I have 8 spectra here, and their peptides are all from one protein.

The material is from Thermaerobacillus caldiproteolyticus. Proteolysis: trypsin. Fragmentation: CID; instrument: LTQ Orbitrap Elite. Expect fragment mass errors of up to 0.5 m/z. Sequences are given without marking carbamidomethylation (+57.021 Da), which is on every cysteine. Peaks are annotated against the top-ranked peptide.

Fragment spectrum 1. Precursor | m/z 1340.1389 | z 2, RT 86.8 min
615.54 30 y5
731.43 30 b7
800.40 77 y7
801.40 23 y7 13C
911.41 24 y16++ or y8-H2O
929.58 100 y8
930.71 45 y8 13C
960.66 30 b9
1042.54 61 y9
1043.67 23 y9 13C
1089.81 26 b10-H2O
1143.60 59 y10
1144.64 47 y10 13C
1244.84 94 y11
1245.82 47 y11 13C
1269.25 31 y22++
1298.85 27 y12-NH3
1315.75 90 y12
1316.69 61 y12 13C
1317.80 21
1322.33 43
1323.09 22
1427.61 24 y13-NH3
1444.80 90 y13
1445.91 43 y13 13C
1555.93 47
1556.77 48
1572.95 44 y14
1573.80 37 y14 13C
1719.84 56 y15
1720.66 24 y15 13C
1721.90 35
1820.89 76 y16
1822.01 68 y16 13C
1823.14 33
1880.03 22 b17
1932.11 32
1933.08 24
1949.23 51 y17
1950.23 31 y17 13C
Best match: AAFQEALQTFQEATTIEGQHEAMK
Certainty: very strong

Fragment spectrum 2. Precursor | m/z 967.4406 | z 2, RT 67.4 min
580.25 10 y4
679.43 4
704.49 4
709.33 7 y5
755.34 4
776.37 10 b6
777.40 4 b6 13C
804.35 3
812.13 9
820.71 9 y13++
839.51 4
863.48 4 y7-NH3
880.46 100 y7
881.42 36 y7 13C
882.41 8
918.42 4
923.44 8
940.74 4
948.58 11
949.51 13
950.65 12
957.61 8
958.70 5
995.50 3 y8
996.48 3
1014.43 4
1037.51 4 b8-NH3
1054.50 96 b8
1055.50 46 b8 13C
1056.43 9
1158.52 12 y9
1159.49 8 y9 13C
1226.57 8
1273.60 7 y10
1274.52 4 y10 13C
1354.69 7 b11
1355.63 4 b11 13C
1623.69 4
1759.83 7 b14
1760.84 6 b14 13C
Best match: YMPIRDYDGNEYLER
Certainty: very strong

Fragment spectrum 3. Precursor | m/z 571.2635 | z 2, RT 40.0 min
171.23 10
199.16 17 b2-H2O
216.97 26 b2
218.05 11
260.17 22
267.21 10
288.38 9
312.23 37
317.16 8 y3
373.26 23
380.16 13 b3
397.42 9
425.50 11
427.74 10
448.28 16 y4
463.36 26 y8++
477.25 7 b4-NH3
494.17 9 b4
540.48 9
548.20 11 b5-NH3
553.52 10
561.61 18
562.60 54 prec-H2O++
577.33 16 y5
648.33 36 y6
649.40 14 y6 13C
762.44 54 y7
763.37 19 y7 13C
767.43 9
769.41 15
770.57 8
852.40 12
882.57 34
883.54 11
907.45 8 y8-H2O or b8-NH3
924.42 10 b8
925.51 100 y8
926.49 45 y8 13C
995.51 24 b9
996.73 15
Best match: TDYNAEMVAK
Certainty: very strong

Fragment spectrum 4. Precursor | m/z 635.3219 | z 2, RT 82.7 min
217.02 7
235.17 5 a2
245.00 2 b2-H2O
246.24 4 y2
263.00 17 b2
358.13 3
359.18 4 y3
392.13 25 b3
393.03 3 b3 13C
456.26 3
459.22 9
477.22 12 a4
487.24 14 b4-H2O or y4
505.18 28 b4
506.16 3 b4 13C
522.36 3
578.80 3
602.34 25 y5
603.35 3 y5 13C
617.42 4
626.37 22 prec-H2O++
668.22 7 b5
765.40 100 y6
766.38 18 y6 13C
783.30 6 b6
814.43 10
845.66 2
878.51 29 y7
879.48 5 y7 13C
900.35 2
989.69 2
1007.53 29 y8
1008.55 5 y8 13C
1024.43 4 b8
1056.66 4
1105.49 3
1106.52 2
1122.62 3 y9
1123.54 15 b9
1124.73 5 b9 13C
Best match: FDEIYDQLVK
Certainty: very strong

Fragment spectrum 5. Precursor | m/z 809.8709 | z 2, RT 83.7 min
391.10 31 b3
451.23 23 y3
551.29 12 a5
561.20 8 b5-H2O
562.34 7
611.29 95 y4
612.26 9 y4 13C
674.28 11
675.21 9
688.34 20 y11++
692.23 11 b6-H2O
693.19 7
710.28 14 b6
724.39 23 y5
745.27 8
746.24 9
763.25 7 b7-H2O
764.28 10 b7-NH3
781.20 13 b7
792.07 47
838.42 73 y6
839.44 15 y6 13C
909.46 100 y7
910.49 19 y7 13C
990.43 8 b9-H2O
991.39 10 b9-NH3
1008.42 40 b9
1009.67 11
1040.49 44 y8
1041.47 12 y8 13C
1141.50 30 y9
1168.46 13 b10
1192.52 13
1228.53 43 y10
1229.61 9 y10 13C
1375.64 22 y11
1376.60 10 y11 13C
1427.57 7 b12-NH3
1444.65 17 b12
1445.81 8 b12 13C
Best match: NEFSTMANICYIR
Certainty: very strong

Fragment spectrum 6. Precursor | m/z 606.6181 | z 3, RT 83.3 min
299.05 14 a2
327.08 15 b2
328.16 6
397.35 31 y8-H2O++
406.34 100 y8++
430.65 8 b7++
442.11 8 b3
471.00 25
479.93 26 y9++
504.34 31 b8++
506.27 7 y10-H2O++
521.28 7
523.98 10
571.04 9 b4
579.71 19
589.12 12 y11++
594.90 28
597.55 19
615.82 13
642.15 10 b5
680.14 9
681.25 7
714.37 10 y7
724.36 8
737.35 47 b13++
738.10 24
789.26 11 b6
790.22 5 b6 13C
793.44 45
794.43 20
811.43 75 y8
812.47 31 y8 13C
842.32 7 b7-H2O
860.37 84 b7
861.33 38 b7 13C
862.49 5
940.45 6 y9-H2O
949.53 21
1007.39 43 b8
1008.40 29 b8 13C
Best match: YYDEAFAFPTGNPTPK
Certainty: very strong

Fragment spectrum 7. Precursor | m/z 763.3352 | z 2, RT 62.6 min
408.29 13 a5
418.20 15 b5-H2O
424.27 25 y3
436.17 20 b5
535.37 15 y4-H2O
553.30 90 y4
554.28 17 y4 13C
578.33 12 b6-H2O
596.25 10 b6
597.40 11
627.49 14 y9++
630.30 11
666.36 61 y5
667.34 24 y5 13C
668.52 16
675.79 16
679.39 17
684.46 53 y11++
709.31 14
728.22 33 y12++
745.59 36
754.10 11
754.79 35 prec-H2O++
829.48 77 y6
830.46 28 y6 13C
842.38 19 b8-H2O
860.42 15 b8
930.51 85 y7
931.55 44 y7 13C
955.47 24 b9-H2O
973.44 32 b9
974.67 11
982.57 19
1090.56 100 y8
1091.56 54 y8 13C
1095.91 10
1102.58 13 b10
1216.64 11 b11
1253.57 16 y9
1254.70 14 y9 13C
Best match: ASGGYCTYIENYK
Certainty: very strong

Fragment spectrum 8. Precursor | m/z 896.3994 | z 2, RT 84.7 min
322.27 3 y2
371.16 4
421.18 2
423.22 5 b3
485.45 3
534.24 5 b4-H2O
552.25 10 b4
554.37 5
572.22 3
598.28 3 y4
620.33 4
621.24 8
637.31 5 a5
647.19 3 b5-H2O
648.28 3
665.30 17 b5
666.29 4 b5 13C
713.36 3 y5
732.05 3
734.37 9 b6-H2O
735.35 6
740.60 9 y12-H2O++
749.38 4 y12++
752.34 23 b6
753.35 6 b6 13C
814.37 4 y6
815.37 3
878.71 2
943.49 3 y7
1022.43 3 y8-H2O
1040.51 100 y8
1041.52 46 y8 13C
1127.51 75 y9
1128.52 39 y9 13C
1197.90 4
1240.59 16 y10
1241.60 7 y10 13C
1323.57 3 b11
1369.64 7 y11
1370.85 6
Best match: MYQELSPETDEFFR
Certainty: very strong

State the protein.
M3 family oligoendopeptidase (HNR31_001020, A0A7V9Z563).

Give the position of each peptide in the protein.
AAFQEALQTFQEATTIEGQHEAMK (18-41), NEFSTMANICYIR (48-60), FDEIYDQLVK (192-201), TDYNAEMVAK (226-235), YYDEAFAFPTGNPTPK (266-281), MYQELSPETDEFFR (294-307), ASGGYCTYIENYK (324-336), YMPIRDYDGNEYLER (456-470).

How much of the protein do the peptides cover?
115 of its 564 residues (20%).